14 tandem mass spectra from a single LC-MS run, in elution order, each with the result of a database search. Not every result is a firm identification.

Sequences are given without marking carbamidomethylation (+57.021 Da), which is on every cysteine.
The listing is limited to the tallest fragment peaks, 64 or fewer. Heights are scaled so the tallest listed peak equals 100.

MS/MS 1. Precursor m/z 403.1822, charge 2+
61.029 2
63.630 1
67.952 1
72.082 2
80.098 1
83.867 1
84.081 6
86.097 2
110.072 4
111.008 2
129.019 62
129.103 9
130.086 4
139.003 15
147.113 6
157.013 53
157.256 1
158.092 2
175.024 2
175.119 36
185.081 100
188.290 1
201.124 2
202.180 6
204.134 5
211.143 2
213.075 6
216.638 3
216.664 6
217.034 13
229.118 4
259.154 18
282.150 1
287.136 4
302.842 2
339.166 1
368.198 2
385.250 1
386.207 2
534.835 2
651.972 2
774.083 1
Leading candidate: no reliable match
Precursor neutral mass: 804.350 Da

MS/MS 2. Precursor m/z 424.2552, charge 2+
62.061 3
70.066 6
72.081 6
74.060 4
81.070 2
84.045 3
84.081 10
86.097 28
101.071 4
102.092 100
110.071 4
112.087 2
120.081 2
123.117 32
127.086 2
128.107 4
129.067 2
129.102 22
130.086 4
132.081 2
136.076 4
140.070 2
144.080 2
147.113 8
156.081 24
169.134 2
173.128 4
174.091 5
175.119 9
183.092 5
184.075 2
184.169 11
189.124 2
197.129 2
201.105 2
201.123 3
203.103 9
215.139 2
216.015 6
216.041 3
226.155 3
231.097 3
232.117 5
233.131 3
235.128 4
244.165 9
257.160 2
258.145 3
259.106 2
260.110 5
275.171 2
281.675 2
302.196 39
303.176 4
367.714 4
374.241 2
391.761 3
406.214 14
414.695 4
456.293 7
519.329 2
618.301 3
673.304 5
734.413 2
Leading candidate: LSQKFPK
Confidence: moderate, 70%
Not ruled out: none
Precursor neutral mass: 846.496 Da
Assigned peaks:
70.066 → imm(P)
84.045 → imm(Q-17)
84.081 → imm(K-17)
86.097 → imm(L/I)
101.071 → imm(Q)
120.081 → imm(F)
129.102 → y1-18
130.086 → y1-17
147.113 → y1
173.128 → a2
201.123 → b2
226.155 → y2-18
244.165 → y2
367.714 → y6(2+)
519.329 → y4
734.413 → y6

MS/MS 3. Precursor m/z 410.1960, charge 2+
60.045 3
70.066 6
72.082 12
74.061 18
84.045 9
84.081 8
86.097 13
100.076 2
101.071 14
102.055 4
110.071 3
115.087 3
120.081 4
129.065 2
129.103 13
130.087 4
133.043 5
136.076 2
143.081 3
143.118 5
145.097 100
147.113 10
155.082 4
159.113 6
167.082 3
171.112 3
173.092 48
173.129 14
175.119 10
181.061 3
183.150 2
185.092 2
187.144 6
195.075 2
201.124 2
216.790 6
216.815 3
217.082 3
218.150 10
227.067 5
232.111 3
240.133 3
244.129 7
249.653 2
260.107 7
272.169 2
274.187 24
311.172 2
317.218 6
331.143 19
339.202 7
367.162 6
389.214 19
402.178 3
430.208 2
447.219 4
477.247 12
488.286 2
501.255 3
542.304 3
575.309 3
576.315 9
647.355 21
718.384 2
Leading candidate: EDSVDVR
Confidence: moderate, 80%
Not ruled out: none
Precursor neutral mass: 818.377 Da
Assigned peaks:
60.045 → imm(S)
72.082 → imm(V)
84.045 → imm(E-18)
102.055 → a1
175.119 → y1
217.082 → a2
227.067 → b2-18
274.187 → y2
389.214 → y3
488.286 → y4
575.309 → y5

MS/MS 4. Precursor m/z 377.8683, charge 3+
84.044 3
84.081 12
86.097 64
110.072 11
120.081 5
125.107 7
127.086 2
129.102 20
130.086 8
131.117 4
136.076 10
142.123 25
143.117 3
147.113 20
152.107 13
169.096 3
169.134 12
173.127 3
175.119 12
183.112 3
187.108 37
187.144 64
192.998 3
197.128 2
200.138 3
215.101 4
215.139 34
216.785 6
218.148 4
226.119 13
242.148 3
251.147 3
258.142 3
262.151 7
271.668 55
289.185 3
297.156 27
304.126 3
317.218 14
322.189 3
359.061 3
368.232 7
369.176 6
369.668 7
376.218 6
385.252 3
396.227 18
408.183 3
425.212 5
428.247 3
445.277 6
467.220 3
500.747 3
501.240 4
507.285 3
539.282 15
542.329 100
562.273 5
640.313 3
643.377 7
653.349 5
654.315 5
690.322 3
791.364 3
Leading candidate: LQVTQHSYR
Confidence: moderate, 70%
Not ruled out: none
Precursor neutral mass: 1130.583 Da
Assigned peaks:
84.044 → imm(Q-17)
86.097 → imm(L/I)
110.072 → imm(H)
136.076 → imm(Y)
175.119 → y1
242.148 → b2
408.183 → y3-17
425.212 → y3
500.747 → y8-18(2+)
501.240 → y8-17(2+)
562.273 → y4
690.322 → y5
791.364 → y6

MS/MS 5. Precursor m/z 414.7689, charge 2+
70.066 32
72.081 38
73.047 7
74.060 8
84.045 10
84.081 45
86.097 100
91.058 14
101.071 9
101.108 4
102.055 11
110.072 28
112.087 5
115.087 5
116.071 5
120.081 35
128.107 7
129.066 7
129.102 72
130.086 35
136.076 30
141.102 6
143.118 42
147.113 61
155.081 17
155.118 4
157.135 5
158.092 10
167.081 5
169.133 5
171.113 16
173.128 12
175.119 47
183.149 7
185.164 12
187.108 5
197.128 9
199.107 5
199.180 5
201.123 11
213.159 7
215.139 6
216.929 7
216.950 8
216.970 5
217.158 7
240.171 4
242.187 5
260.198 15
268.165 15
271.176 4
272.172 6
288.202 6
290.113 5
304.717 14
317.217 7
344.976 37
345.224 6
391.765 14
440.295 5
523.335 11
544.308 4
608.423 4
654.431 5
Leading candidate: no peptide assigned
Precursor neutral mass: 827.523 Da

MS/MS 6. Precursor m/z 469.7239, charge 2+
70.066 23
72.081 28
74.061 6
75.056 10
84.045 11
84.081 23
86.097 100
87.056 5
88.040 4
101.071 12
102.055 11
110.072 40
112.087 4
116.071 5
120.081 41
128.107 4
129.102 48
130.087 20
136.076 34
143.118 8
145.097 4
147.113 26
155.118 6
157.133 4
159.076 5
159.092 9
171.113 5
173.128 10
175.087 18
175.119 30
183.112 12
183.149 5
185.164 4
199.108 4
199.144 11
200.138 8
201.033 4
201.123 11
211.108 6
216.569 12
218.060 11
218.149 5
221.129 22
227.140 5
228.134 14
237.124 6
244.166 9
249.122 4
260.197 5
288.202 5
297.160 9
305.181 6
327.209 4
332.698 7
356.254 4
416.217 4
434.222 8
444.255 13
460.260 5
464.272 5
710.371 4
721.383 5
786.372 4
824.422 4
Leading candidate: no peptide assigned
Precursor neutral mass: 937.433 Da

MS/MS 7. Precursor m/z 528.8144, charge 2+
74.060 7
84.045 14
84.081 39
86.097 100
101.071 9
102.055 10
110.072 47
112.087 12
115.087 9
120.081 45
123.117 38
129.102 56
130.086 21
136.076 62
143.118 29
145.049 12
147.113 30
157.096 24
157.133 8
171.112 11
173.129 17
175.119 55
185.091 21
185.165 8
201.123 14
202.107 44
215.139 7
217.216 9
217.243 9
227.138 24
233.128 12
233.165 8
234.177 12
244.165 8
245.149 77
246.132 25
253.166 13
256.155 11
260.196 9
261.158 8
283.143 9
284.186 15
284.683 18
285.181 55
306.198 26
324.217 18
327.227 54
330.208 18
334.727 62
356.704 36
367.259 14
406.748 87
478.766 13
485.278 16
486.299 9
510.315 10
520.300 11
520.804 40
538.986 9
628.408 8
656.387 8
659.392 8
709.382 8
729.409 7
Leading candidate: unknown
Precursor neutral mass: 1055.614 Da

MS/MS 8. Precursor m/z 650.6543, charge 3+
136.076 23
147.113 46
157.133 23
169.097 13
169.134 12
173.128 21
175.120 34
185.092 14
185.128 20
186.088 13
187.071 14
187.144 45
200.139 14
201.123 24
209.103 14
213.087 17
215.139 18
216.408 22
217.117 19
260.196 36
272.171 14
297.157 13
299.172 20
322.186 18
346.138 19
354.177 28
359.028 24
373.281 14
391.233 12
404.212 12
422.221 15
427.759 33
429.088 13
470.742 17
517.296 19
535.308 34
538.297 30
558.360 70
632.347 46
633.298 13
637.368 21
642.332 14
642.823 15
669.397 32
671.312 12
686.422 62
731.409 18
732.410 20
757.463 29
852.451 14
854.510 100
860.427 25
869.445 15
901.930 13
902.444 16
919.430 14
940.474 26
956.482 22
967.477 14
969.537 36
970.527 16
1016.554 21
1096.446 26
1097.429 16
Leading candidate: unassigned
Precursor neutral mass: 1948.941 Da

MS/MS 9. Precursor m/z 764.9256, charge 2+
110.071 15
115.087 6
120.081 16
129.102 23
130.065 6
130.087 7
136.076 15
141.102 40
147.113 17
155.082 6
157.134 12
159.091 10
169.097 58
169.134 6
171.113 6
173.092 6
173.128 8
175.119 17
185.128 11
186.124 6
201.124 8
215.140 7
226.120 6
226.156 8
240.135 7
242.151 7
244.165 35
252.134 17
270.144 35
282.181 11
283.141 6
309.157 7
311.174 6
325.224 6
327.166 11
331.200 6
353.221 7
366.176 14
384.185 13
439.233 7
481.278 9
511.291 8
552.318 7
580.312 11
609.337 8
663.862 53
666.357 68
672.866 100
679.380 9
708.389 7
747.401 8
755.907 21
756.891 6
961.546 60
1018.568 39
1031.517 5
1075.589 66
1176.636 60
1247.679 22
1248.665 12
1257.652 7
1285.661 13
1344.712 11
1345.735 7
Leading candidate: none found
Precursor neutral mass: 1527.837 Da

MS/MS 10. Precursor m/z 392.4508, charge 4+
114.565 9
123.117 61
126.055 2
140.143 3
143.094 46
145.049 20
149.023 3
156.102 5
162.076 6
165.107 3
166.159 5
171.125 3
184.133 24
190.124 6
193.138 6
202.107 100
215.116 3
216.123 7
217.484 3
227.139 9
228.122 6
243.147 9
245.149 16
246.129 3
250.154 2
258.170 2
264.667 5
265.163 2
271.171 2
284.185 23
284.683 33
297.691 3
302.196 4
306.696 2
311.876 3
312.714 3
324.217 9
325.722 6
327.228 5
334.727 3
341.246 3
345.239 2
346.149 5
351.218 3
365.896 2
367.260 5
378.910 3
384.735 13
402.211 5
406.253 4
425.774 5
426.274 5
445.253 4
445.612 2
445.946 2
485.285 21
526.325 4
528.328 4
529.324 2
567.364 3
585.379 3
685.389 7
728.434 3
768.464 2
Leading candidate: no reliable match
Precursor neutral mass: 1565.774 Da

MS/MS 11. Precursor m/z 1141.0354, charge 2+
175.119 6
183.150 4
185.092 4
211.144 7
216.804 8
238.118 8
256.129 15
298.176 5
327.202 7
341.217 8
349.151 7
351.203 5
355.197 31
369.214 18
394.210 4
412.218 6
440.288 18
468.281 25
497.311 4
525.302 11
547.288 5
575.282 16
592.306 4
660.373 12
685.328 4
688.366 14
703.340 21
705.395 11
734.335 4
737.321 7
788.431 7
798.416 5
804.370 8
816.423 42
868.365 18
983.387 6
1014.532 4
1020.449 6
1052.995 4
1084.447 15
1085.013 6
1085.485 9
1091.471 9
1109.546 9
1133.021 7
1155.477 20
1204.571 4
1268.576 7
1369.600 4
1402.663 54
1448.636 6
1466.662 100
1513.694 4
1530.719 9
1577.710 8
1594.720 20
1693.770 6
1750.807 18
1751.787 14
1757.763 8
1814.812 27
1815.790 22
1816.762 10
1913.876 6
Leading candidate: MCGNTMSVPLLTDAATVSGAER
Confidence: very low, 30%
Not ruled out: SAPEGLGDAHGDADRGDLSGDLR (very low, 15%)
Different peptides fit this precursor.
Precursor neutral mass: 2280.056 Da
Assigned peaks, assuming the first:
175.119 → y1
1091.471 → b10
1204.571 → b11

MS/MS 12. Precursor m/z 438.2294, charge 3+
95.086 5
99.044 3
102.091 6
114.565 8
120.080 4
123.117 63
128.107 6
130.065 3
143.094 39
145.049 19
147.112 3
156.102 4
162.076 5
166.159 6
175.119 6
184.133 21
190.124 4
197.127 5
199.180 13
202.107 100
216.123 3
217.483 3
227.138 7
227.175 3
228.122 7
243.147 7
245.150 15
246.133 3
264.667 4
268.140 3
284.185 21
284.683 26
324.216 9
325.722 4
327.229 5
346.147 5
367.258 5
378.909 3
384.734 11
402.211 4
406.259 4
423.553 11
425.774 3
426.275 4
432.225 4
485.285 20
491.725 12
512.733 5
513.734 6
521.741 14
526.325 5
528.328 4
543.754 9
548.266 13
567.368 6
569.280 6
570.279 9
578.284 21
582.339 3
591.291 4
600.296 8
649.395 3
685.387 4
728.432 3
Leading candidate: no reliable match
Precursor neutral mass: 1311.666 Da

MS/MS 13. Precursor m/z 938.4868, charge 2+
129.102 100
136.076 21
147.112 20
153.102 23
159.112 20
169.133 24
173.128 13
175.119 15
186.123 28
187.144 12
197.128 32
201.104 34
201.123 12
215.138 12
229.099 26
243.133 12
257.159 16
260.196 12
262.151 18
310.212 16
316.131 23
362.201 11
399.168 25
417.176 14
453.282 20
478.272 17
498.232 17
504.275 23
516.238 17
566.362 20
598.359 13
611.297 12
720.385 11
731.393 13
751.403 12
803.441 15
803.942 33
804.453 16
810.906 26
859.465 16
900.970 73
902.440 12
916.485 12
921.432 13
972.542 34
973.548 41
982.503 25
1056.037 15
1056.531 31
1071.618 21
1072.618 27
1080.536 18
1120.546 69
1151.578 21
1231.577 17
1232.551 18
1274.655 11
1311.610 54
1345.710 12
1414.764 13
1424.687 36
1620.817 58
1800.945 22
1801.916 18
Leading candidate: no reliable match
Precursor neutral mass: 1874.959 Da

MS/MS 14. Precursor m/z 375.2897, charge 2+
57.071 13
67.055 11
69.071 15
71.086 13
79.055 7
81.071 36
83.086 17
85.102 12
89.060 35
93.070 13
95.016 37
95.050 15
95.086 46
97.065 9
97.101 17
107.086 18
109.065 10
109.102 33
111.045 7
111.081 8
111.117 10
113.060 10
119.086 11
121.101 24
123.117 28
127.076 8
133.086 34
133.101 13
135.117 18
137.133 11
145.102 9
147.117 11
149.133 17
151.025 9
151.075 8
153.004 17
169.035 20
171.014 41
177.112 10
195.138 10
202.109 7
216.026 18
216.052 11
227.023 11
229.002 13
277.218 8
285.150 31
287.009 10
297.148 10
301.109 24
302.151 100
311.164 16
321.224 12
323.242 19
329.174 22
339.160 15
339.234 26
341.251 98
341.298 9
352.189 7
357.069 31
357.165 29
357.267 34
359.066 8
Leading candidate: unknown
Precursor neutral mass: 748.565 Da

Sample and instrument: Sample species: Mus musculus. Conditions of this sample: strain: C57BL/6; material: jejunum enterocytes. Enzyme: trypsin. Fragmentation | HCD.